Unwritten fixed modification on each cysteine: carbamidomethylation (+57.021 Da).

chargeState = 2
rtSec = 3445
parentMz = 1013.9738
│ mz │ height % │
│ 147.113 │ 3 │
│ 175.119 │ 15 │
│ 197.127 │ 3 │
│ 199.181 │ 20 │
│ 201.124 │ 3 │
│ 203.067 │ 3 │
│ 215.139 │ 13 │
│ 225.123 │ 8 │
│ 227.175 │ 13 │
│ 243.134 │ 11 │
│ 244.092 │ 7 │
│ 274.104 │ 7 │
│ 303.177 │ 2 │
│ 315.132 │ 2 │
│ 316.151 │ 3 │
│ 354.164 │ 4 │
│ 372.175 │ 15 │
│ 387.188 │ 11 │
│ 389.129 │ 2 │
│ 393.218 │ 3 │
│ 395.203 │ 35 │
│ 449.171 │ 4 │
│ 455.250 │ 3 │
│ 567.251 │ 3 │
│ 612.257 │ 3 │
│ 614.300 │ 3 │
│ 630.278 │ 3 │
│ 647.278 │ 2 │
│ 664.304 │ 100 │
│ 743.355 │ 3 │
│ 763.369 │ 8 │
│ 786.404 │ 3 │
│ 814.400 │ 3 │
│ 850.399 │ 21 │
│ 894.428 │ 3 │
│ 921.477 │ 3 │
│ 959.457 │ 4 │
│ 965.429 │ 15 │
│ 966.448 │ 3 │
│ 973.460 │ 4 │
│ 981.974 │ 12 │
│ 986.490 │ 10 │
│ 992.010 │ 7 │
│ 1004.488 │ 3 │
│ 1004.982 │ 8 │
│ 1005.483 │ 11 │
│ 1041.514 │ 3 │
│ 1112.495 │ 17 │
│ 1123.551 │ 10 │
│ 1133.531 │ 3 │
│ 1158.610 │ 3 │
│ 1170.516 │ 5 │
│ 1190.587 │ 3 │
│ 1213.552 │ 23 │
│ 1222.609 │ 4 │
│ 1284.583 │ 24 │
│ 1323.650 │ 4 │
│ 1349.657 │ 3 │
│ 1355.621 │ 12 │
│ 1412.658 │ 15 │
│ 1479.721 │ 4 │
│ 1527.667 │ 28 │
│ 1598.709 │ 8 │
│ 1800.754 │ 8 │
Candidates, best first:
  ILSDADGAATFDSVPGDGYR, probability 99%
Modifications: none
Formula: C87H131N23O33
Share of listed intensity explained: 67%
Bond coverage: 14 of 19
From protein: Alpha-2-macroglobulin (MXAN_2974, Q1D840)
Position in protein: 528-547
Order taken from the database: S3-D4, D6-G7, G16-D17, G18-Y19
Fragment assignments: 175.119: y1, 197.127: internal-VP, 199.181: a2, 201.124: internal-LS, 203.067: internal-SD, 227.175: b2, 244.092: internal-ADG, 274.104: internal-SDA, 315.132: internal-ADGA, 316.151: internal-LSD, 387.188: internal-LSDA, 389.129: internal-SDAD, 395.203: y3, 567.251: y5, 647.278: y6-NH3, 664.304: y6, 743.355: b8, 763.369: y7, 814.400: b9, 850.399: y8, 965.429: y9, 1112.495: y10, 1213.552: y11, 1284.583: y12, 1355.621: y13, 1527.667: y15, 1598.709: y16, 1800.754: y18

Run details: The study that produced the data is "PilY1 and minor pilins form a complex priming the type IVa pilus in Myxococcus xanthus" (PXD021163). Derived from Myxococcus xanthus DK 1622. Recorded for this sample: strain: DK1622 derivative. Digestion of the proteins employed trypsin. Instrument: Q Exactive.